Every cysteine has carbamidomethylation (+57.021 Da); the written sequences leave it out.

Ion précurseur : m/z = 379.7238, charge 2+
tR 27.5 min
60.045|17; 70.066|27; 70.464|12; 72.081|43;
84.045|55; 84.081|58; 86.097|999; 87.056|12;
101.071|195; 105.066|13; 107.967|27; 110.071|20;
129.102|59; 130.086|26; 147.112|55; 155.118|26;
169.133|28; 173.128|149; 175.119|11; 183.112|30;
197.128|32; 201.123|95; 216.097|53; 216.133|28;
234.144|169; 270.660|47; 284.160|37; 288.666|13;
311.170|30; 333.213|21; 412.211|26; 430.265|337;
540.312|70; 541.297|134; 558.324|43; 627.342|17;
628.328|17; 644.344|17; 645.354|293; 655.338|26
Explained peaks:
y1 147.112
y2 234.144
y3 333.213
y4 430.265
y5 558.324
y6 645.354
b2 201.123
y1-H2O 129.102
y1-NH3 130.086
y2-H2O 216.133
y5-H2O 540.312
y5-NH3 541.297
y5-H2O^2+ 270.660
y6-H2O 627.342
y6-NH3 628.328
b2-H2O 183.112
b3-H2O 311.170
a2 173.128
int PV-CO 169.133
int PV 197.128
int SQ 216.097
int PVS 284.160
S immonium 60.045
P immonium 70.066
V immonium 72.081
Q-NH3 immonium 84.045
K-NH3 immonium 84.081
L/I immonium 86.097
Q immonium 101.071
Interpretation: LSQPVSK, 0.99
PTMs: none
Molecular formula: C33H59N9O11
Precursor error: -0.5 ppm
Cleavages seen: 6 of 6
Measured neutral mass: 757.433 Da
Stretches of unproven order: none

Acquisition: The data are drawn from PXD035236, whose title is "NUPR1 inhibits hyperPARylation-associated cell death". The sample originates from Homo sapiens. Experimental condition: strain: MiaPaCa-2; material: cell lysate immunoprecipitate; genotype: Flag-NUPR1 overexpression; treatment: glucose starvation; time: 24 h; extract: anti-Flag immunoprecipitation. Proteins were cut into peptides with trypsin. Mass spectrometer Q Exactive Plus, fragmentation HCD.